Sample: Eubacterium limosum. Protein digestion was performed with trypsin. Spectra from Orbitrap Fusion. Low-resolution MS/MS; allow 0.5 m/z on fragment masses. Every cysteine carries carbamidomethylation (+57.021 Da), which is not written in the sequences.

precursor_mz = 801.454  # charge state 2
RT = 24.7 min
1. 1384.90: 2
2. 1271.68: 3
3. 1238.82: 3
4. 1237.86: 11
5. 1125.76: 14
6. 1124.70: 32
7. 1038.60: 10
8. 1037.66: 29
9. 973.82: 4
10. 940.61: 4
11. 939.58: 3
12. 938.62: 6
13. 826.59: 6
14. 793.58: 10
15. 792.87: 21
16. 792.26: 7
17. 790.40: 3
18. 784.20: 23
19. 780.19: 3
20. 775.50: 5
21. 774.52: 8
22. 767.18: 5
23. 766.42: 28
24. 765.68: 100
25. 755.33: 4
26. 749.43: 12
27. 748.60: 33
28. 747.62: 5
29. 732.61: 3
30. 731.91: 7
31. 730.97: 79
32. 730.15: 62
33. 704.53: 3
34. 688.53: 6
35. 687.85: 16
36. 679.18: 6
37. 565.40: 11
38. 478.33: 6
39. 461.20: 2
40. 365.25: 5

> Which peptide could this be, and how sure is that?
LNHLSPNPGVEIIAK (almost certain)

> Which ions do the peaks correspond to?
  365.25 b3
  461.20 b4-NH3
  478.33 b4
  565.40 b5
  687.85 y13^2+
  826.59 y8
  940.61 y9
  1037.66 y10
  1038.60 y10 isotope
  1124.70 y11
  1125.76 y11 isotope
  1237.86 y12
  1238.82 y12 isotope
  1271.68 b12
  1384.90 b13

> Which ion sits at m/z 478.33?
That peak, m/z 478.33, is b4: the first 4 residues (LNHL), charge 1+.

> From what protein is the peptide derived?
O-acetylserine (thiol)-lyase (PTZ04_14345, A0ABT5UR64), residues 20 to 34 (shared; other genes: 1).

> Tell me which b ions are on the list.
b3, b4, b5, b12 and b13.